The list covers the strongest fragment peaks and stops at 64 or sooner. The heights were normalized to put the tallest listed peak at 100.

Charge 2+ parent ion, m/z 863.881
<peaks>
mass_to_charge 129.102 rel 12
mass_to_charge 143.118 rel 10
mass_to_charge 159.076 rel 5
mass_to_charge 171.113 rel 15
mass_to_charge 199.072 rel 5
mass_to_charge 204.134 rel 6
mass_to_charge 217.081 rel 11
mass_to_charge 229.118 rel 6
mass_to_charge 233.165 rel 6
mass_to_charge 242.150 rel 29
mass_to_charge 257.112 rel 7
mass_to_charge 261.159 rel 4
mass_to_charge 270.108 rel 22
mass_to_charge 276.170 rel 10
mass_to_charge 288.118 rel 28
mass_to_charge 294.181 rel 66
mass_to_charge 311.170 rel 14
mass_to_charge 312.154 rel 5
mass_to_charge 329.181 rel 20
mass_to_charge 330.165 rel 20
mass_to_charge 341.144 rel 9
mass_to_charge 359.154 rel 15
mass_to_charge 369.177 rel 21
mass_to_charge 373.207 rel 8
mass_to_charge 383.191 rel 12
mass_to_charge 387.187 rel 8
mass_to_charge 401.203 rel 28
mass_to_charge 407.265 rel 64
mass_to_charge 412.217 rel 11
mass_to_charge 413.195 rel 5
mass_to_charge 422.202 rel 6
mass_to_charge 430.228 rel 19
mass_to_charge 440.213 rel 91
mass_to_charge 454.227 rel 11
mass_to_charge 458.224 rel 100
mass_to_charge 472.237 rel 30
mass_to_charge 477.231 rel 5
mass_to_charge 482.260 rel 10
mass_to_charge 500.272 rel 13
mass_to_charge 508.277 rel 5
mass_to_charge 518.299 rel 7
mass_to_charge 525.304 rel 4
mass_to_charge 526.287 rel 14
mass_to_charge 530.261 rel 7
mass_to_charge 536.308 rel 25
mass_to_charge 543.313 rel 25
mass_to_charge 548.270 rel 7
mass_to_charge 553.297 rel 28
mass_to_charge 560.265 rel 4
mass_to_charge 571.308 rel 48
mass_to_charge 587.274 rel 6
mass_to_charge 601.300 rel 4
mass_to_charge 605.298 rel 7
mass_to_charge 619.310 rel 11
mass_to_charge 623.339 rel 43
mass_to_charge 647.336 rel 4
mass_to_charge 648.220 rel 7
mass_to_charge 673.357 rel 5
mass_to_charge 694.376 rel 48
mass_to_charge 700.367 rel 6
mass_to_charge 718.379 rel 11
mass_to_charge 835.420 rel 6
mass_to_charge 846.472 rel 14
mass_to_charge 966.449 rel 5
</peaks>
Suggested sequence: unknown

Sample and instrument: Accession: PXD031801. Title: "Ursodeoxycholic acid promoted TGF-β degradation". The sample originates from Mus musculus. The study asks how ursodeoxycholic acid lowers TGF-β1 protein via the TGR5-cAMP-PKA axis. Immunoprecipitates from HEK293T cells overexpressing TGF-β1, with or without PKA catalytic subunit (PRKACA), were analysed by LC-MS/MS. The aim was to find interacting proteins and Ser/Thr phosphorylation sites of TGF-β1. The peptides result from digestion with trypsin. The instrument was Orbitrap Fusion Lumos, and the fragmentation method was HCD.